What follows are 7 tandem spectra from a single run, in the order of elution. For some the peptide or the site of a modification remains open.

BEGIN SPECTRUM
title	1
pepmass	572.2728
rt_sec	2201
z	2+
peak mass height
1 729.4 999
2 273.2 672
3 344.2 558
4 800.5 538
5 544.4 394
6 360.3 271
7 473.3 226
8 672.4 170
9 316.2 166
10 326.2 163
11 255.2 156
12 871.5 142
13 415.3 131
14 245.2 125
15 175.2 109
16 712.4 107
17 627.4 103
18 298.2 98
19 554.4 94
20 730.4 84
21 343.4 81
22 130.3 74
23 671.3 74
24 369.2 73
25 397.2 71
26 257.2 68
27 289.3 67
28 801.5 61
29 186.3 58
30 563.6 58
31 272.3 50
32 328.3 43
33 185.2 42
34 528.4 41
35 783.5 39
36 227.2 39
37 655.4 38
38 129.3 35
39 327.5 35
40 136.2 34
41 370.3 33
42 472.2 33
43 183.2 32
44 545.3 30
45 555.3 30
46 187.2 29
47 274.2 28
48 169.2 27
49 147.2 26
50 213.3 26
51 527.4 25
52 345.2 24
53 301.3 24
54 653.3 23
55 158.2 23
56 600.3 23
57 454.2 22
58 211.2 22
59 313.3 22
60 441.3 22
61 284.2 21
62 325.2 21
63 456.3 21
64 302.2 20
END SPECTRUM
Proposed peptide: (+42.01)-DDAAGQAIANR - 75%
Peak annotations: 175.2 [y1]; 289.3 [y2]; 360.3 [y3]; 473.3 [y4]; 544.4 [y5]; 672.4 [y6]; 729.4 [y7]; 800.5 [y8]; 871.5 [y9]; 273.2 [b2]; 344.2 [b3]; 415.3 [b4]; 472.2 [b5]; 600.3 [b6]; 671.3 [b7]; 272.3 [y2-NH3]; 456.3 [y4-NH3]; 527.4 [y5-NH3]; 655.4 [y6-NH3]; 712.4 [y7-NH3]; 783.5 [y8-NH3]; 255.2 [b2-H2O]; 326.2 [b3-H2O]; 397.2 [b4-H2O]; 454.2 [b5-H2O]; 653.3 [b7-H2O]; 245.2 [a2]; 316.2 [a3]; 545.3 [y5 iso1]; 730.4 [y7 iso1]; 801.5 [y8 iso1]

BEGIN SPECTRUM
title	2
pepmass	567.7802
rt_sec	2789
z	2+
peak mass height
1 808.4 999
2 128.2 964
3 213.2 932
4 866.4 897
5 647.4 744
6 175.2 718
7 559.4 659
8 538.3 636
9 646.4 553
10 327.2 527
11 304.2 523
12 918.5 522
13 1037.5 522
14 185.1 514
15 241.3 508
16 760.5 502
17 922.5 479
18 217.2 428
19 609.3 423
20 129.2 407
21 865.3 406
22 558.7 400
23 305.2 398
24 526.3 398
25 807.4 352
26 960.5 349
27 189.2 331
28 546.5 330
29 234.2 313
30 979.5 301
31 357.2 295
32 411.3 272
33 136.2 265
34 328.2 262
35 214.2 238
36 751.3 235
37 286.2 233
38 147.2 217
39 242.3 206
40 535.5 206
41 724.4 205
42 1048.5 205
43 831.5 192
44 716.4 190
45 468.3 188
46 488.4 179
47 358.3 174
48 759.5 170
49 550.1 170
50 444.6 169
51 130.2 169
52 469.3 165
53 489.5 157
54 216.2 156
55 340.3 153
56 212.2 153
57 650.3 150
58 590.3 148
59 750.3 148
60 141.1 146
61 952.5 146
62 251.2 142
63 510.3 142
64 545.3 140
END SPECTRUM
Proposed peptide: (+26.02)-RLDDVYGDR - 75%
Peak annotations: 175.2 [y1]; 510.3 [y4]; 609.3 [y5]; 724.4 [y6]; 952.5 [y8]; 411.3 [b3]; 526.3 [b4]; 960.5 [b8]; 558.7 [parent-H2O²⁺]; 136.2 [immonium Y]

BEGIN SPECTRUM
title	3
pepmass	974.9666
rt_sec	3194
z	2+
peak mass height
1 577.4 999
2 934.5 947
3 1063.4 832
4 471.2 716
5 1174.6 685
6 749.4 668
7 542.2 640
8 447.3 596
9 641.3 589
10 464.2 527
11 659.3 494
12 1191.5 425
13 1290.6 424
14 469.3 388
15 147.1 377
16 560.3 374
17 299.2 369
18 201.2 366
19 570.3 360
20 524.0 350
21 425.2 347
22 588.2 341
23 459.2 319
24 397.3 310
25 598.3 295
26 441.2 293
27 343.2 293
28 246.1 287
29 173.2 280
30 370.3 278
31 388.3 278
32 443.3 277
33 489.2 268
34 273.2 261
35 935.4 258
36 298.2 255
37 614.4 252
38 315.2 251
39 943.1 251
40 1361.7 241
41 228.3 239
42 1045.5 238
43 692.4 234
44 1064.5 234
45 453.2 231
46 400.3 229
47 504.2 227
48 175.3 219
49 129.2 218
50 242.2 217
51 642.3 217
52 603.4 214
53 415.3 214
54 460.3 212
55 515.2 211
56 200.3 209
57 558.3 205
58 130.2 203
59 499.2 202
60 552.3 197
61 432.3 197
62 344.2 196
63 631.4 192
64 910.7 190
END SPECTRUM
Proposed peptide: VTDGSGAAVQEGQGDLW(+31.99)VK - 90%
Molecular formula: C82H129N23O32
Error: +0.6 ppm
Residues whose order the peaks leave open: V1-T2, D3-A7, G12-Q13
Peak annotations: 147.1 [y1]; 246.1 [y2]; 464.2 [y3]; 577.4 [y4]; 692.4 [y5]; 749.4 [y6]; 934.5 [y8]; 1063.4 [y9]; 1191.5 [y10]; 1290.6 [y11]; 1361.7 [y12]; 201.2 [b2]; 588.2 [b7]; 659.3 [b8]; 228.3 [y2-H2O]; 1045.5 [y9-H2O]; 298.2 [b3-H2O]; 499.2 [b6-H2O]; 570.3 [b7-H2O]; 641.3 [b8-H2O]; 173.2 [a2]; 432.3 [a5]; 489.2 [a6]; 631.4 [a8]; 642.3 [b8-H2O iso1]; 935.4 [y8 iso1]; 1064.5 [y9 iso1]

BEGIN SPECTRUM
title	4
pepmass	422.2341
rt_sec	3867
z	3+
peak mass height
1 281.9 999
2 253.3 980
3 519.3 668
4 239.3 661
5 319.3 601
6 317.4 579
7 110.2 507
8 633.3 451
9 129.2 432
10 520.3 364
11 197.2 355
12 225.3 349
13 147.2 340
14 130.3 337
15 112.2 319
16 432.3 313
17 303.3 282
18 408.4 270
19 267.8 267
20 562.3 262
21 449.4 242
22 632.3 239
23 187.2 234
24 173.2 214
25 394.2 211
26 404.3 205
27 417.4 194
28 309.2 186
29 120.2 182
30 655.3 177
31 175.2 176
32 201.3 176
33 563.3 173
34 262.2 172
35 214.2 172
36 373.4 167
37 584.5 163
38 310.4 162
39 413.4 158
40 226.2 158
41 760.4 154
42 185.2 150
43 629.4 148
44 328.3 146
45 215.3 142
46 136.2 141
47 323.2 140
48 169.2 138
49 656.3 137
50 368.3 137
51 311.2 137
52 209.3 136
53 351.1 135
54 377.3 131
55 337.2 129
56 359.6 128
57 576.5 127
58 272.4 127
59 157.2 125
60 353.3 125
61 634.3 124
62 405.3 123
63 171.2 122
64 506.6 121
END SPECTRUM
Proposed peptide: (+26.02)-ILDHGAISLGDK - 85%
Error: -1.4 ppm
Residues whose order the peaks leave open: I1-L2
Peak annotations: 147.2 [y1]; 262.2 [y2]; 319.3 [y3]; 432.3 [y4]; 519.3 [y5]; 632.3 [y6]; 760.4 [y8]; 449.4 [y9²⁺]; 253.3 [b2]; 368.3 [b3]; 562.3 [b5]; 281.9 [b5²⁺]; 633.3 [b6]; 317.4 [b6²⁺]; 417.4 [b8²⁺]; 129.2 [y1-H2O]; 408.4 [b8-H2O²⁺]; 112.2 [a1]; 225.3 [a2]; 110.2 [immonium H]; 634.3 [b6 iso1]

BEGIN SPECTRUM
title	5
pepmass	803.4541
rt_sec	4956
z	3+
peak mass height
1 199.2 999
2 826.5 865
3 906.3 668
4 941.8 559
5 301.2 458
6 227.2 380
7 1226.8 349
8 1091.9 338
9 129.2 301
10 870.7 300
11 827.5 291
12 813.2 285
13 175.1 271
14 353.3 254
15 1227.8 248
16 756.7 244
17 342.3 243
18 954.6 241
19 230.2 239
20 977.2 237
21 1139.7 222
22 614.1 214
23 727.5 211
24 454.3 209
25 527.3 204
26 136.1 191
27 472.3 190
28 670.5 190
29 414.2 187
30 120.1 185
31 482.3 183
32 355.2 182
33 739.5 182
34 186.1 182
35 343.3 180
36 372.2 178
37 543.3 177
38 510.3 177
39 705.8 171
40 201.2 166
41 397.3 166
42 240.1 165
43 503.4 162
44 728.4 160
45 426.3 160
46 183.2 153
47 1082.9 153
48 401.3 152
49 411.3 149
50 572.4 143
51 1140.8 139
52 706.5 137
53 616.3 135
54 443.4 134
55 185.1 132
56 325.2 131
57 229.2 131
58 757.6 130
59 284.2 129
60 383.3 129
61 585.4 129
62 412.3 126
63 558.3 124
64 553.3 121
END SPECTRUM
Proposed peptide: LLDNAAADLTAISGQKPLITK(+27.99)AR - 85%
Molecular formula: C105H182N30O34
Error: -1.2 ppm
Residues whose order the peaks leave open: T10-A11, G14-Q15, P17-L18, T20-A22
Peak annotations: 175.1 [y1]; 503.4 [y4]; 616.3 [y5]; 826.5 [y7]; 954.6 [y8]; 1139.7 [y10]; 1226.8 [y11]; 614.1 [y11²⁺]; 670.5 [y12²⁺]; 756.7 [y14²⁺]; 813.2 [y15²⁺]; 870.7 [y16²⁺]; 906.3 [y17²⁺]; 941.8 [y18²⁺]; 977.2 [y19²⁺]; 1091.9 [y21²⁺]; 227.2 [b2]; 342.3 [b3]; 527.3 [b5]; 510.3 [b5-NH3]; 199.2 [a2]; 827.5 [y7 iso1]; 1140.8 [y10 iso1]; 1227.8 [y11 iso1]

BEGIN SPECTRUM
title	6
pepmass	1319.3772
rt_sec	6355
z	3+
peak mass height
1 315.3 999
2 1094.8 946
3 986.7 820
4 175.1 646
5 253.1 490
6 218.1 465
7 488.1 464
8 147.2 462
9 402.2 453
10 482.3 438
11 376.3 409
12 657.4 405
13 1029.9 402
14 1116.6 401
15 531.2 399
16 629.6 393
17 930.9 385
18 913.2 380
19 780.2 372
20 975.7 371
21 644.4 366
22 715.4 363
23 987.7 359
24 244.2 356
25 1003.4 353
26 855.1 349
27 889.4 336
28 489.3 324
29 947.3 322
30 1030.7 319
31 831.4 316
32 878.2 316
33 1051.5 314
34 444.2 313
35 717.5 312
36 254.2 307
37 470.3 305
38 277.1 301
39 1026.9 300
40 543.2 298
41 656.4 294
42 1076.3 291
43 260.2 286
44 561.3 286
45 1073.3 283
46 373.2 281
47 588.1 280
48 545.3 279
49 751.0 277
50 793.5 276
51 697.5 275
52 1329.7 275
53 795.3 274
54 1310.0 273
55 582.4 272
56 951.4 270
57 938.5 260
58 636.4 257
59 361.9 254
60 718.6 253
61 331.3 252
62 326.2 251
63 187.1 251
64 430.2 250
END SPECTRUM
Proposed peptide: LRPDVIVNAAAHTAVDKAESEPELAQLLNATSVEAIAK isolated at M+1 - 98%
Molecular formula: C172H288N48O58
Residues whose order the peaks leave open: L1-D4, V5-V7, N8-A11, T13-E19, P22-L27, A30-T31, S32-V33
Peak annotations: 147.2 [y1]; 218.1 [y2]; 331.3 [y3]; 402.2 [y4]; 531.2 [y5]; 717.5 [y7]; 889.4 [y9]; 1003.4 [y10]; 1116.6 [y11]; 482.3 [b4]; 793.5 [b7]; 561.3 [b11²⁺]; 629.6 [b12²⁺]; 986.7 [b19²⁺]; 1029.9 [b20²⁺]; 1094.8 [b21²⁺]; 947.3 [b27³⁺]; 253.1 [b2-NH3]; 715.4 [b14²⁺ or y14²⁺]

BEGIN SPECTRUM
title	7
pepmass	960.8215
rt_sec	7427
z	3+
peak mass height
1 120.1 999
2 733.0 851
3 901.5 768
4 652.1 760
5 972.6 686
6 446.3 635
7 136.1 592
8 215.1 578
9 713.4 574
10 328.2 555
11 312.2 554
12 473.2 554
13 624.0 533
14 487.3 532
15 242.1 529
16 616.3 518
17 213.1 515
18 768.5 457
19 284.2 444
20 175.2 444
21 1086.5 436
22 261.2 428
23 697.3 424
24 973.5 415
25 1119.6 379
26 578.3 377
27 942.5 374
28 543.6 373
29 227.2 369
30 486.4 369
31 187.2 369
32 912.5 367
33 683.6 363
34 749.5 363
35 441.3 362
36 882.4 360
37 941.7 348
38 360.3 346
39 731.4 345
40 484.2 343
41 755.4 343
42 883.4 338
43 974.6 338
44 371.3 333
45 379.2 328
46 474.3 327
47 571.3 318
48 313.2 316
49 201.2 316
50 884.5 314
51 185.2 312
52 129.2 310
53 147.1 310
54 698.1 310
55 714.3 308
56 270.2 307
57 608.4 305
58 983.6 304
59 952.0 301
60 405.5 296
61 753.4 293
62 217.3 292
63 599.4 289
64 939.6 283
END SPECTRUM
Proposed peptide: FPDPAANPYLC(+57.02)FAALLM(+15.99)AGLDGIK(+57.02)NK - 70%
Peak annotations: 147.1 [y1]; 261.2 [y2]; 446.3 [y3]; 616.3 [y5]; 731.4 [y6]; 901.5 [y8]; 972.6 [y9]; 1119.6 [y10]; 713.4 [b7]; 733.0 [b13²⁺]; 768.5 [b14²⁺]; 217.3 [a2]; 599.4 [b6 or y5-NH3]; 120.1 [immonium F]; 136.1 [immonium Y]; 714.3 [b7 iso1]

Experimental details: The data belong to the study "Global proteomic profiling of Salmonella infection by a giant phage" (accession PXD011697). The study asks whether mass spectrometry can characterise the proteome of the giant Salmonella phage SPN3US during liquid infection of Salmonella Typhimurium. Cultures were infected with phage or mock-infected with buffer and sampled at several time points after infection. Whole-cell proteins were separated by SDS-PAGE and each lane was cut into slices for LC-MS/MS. Conditions of this sample: organism: Salmonella enterica serovar Typhimurium; material: cells; medium: M9CA medium with glucose. The protein sample was treated with trypsin for digestion. The experiment used Orbitrap Fusion Lumos as its mass spectrometer. MS2 resolution: low (0.5 m/z tolerance).